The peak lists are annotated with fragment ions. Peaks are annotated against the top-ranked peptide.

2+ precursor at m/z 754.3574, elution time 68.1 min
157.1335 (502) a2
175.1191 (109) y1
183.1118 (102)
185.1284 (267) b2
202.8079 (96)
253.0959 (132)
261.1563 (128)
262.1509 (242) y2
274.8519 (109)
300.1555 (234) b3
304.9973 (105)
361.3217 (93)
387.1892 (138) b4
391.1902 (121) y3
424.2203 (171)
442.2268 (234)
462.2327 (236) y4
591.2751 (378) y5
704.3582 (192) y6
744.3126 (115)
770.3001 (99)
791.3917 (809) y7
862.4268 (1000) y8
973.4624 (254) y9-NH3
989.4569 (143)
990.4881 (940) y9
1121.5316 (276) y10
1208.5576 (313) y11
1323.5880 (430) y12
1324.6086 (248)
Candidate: ALDSMQASLEAESR
Confidence: 99%
Competing matches: none in contention
Error: +1.2 ppm
Explained intensity: 78%
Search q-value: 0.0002
Taxon: Ramazzottius varieornatus
Residues whose order the peaks leave open: A1-L2

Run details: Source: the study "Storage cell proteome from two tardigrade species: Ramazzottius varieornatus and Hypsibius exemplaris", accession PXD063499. Species listed for the study: Ramazzottius varieornatus and Hypsibius exemplaris. Conditions of this sample: material: storage cells; treatment: starved 48 h. Proteins were proteolysed with trypsin. Fragment spectra were generated by HCD and measured on Orbitrap Exploris 480.